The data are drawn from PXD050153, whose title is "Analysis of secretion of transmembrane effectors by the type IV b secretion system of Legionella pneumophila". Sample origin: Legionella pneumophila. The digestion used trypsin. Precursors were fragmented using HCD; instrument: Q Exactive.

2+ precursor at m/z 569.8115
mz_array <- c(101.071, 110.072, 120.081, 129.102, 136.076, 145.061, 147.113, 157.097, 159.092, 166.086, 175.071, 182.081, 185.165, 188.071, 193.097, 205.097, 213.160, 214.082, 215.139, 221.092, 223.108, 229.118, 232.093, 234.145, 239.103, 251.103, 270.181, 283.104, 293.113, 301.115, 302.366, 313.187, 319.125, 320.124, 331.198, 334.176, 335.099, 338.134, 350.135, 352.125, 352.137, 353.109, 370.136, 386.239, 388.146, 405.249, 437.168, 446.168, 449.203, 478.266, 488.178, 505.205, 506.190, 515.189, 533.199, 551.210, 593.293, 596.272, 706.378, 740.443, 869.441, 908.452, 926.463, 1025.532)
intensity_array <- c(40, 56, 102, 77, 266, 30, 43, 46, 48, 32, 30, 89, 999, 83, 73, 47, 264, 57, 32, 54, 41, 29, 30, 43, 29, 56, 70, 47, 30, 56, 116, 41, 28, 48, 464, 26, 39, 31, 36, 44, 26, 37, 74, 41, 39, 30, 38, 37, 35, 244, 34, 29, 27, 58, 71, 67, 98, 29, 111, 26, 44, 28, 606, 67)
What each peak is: y1 (147.113), y2 (234.145), y3 (331.198), y4 (478.266), y5 (593.293), y6 (706.378), y7 (869.441), y8 (926.463), y9 (1025.532), b2 (213.160), b3 (270.181), y1-H2O (129.102), y3-H2O (313.187), y8-H2O (908.452), a2 (185.165), internal-VG (157.097), internal-GY-CO (193.097), internal-GY (221.092), internal-LD (229.118), internal-GYL (334.176), internal-GYLD (449.203), immonium F (120.081), immonium Y (136.076)
Peptide candidates:
1) LVGYLDFPSK (confidence 99%)
Theoretical neutral mass: 1137.6070 Da | Precursor error: +1.3 ppm | Explained intensity: 68% | Bond coverage: 9 of 9 | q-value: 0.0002 | Source protein: Adenosine monophosphate-protein hydrolase SidD (sidD, Q5ZSQ2) | Protein positions: 424-433 | Observed mass: 1137.608 Da | Termini: one end was not made by the enzyme | Order taken from the database: none